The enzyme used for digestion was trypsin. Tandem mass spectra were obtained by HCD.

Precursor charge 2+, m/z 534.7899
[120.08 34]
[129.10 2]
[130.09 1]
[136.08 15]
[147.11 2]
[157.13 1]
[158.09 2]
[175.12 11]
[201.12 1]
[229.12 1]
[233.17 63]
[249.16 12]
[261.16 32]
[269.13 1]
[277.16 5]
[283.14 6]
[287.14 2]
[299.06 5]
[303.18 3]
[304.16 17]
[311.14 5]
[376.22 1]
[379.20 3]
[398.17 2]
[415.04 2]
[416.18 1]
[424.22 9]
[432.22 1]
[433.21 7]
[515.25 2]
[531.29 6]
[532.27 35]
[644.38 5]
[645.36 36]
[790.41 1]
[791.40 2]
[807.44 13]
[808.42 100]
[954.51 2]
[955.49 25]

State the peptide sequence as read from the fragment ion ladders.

Since the precursor at m/z 534.7899 has charge 2+, its neutral mass is 1067.565 Da.

y series from the C-terminal end, starting value H2O + H+ (19.018):
y1 175.12: +156.10 = R
y2 304.16: +129.04 = maybe E
y3 433.21: +129.05 = E
y4 532.27: +99.06 = V
y5 645.36: +113.09 = L/I
y6 808.42: +163.06 = Y
y7 955.49: +147.07 = F
MH+ minus the last y ion: 113.08 = L/I

b ions read from the N-terminal end; the starting point is a proton (1.007):
b2 261.16: +260.15 = a gap (could be F + L/I, in either order)
b3 424.22: +163.06 = Y

Result: LFYLVE[gap 129.04]R, incomplete where a mass is shown. Leu and Ile weigh the same, so both are written L.

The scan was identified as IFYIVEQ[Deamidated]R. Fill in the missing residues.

129.04 = Q[Deamidated] (calculated 129.043)
Calculated mass 1067.565 Da; observed 1067.565 Da.

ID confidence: 99%
Assigned peaks: {"120.08": "Imm-F", "136.08": "Imm-Y", "158.09": "y1-NH3", "175.12": "y1", "201.12": "VE-CO internal", "229.12": "VE internal", "233.17": "a2", "249.16": "YI-CO internal", "261.16": "b2", "277.16": "YI internal", "283.14": "FY-CO internal", "287.14": "y2-NH3", "304.16": "y2", "311.14": "FY internal", "376.22": "YIV internal", "416.18": "y3-NH3", "424.22": "b3", "433.21": "y3", "515.25": "y4-NH3", "532.27": "y4", "645.36": "y5", "790.41": "y6-H2O", "791.40": "y6-NH3", "808.42": "y6", "955.49": "y7"}